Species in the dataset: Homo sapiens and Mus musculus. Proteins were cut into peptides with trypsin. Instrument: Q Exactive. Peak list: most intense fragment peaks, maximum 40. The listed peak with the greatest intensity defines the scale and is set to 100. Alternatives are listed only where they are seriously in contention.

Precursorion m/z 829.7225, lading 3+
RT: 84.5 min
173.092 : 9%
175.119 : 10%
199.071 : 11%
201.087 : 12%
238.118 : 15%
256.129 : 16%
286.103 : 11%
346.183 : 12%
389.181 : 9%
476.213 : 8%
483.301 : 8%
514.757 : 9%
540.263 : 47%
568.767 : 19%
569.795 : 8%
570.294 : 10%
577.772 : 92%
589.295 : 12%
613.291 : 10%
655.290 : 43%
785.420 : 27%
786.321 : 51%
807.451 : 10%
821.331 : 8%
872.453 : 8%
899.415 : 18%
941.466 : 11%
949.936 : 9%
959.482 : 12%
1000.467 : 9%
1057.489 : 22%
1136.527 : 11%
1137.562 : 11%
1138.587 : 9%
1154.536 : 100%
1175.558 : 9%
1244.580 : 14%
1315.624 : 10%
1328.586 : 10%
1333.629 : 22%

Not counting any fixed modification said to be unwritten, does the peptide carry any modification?
Yes, this peptide has deamidation on N19.

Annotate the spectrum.
y1 175.119
y4 346.183
y6 540.263
y7 655.290
y9 899.415
y10 1000.467
y11 1057.489
y12 1154.536
y12^2 577.772
y13^2 613.291
y20^2 949.936
b5 589.295
b7 785.420
b8 872.453
b9 959.482
b11 1175.558
b13 1333.629
y12-H2O 1136.527
y12-H2O^2 568.767
b9-H2O 941.466
b12-H2O 1244.580
b13-H2O 1315.624
int SAP-H2O 238.118
int SAP 256.129
int PYQ 389.181
int PYQS 476.213

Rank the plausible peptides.
IPYQSPVSSSESAPGTIMN(+0.98)GHGGGR (0.98)